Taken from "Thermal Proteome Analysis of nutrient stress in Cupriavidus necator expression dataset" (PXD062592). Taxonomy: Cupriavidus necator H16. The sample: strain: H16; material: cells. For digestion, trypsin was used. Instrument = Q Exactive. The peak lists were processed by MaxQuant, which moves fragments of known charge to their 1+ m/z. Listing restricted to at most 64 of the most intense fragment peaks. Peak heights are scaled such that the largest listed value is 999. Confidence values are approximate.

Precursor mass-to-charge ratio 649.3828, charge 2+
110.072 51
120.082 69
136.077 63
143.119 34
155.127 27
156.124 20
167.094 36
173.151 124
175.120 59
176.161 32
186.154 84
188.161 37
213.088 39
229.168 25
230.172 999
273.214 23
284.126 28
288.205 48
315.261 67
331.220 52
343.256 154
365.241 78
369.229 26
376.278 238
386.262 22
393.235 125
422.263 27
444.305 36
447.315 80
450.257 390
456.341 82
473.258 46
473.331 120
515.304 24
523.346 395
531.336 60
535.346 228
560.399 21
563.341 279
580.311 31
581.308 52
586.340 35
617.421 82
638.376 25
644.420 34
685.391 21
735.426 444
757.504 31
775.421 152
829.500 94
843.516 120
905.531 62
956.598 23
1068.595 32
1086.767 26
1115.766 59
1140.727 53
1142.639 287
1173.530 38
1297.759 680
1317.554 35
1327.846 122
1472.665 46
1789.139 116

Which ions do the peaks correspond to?
376.278 y1 +K[+229.1629], 523.346 y2 +F, 638.376 y3 +D, 735.426 y4 +P, 905.531 y6 +GI, 393.235 b1 +[+229.1629]-Y, 450.257 b2 +G, 563.341 b3 +I, 775.421 b5 +PD, 365.241 a1, 422.263 a2, 535.346 a3, 1297.759 precursor, 120.082 immonium F, 136.077 immonium Y, 230.172 tag ion

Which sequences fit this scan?
[+229.1629]-YGIPDFK[+229.1629] (firm)

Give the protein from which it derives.
Glutamate synthase [NADPH] small chain (gltD, Q0K673), residues 184 to 190.